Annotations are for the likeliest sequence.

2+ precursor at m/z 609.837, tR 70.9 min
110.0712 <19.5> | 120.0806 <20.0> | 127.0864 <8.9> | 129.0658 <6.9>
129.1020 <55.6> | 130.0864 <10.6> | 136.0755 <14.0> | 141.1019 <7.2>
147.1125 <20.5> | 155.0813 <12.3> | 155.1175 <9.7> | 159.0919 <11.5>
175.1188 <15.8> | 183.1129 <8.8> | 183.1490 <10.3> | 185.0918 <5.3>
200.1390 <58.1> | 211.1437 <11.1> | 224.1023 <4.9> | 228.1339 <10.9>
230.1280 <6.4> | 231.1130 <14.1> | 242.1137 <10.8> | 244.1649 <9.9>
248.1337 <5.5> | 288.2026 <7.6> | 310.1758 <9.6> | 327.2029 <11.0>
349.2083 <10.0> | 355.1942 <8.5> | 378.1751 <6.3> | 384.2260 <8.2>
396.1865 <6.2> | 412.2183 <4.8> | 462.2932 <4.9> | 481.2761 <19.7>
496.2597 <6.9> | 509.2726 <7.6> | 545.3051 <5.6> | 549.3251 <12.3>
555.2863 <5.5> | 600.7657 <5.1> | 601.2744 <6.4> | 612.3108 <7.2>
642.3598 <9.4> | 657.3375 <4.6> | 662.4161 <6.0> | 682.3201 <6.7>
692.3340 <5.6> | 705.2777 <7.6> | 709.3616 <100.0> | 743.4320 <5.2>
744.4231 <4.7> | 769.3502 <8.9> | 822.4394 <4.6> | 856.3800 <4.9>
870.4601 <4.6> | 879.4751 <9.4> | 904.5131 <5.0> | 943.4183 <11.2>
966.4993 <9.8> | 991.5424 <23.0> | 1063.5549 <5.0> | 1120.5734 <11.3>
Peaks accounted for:
y1-H2O	129.1020
y1-NH3	130.0864
y1	147.1125
a2	200.1390
b2	228.1339
y3	349.2083
y4	462.2932
y5	549.3251
y6	662.4161
b8	870.4601
y8	904.5131
y9	991.5424
Likeliest peptide: NISNQLSITTK
ID confidence: 0.99
Molecular formula: C51H91N15O19 | Calculated monoisotopic mass: 1217.6616 Da | Backbone bonds with an ion: 7 of 10 | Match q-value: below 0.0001 | Neutral mass: 1217.659 Da | Residues whose order the peaks leave open: N1-I2, N4-Q5

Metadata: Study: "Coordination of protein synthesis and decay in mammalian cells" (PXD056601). The biological source of the sample is Mus musculus. enzyme=trypsin. Acquisition: HCD on Orbitrap Exploris 480.